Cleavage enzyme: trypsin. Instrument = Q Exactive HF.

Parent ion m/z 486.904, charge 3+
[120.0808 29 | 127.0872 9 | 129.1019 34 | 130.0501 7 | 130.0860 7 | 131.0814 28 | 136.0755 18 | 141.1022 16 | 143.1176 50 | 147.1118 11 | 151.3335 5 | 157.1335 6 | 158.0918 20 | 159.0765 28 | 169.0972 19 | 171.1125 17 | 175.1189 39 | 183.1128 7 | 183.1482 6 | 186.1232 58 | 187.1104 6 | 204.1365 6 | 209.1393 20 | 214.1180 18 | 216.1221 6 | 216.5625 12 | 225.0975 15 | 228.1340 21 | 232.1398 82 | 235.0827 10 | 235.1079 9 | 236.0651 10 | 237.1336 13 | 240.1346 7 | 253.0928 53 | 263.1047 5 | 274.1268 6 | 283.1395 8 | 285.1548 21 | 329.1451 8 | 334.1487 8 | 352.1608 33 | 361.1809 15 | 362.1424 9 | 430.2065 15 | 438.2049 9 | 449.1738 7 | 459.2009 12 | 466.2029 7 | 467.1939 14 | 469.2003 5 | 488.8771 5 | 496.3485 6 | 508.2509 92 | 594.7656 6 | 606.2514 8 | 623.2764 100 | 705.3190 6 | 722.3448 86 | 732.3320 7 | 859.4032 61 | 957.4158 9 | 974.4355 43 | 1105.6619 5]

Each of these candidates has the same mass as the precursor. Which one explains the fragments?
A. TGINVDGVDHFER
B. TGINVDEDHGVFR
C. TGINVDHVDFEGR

The answer is TGINVDHVDFEGR, option C. Counting the matched b and y ions gives 6 for A, 5 for B and 10 for C.

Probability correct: 99%
Assigned peaks: immonium F 120.08; a2 131.08; GI-CO internal 143.12; y1-NH3 158.09; b2 159.08; GI internal 171.11; y1 175.12; NV-CO internal 186.12; HV-CO internal 209.14; NV internal 214.12; DH-CO internal 225.10; IN internal 228.13; y2 232.14; DF-CO internal 235.11; HV internal 237.13; DH internal 253.09; DF internal 263.10; GIN internal 285.15; NVD internal 329.15; VDH internal 352.16; y3 361.18; y7++ 430.21; NVDH internal 466.20; y4 508.25; y5-NH3 606.25; y5 623.28; y6-NH3 705.32; y6 722.34; y7 859.40; y8 974.44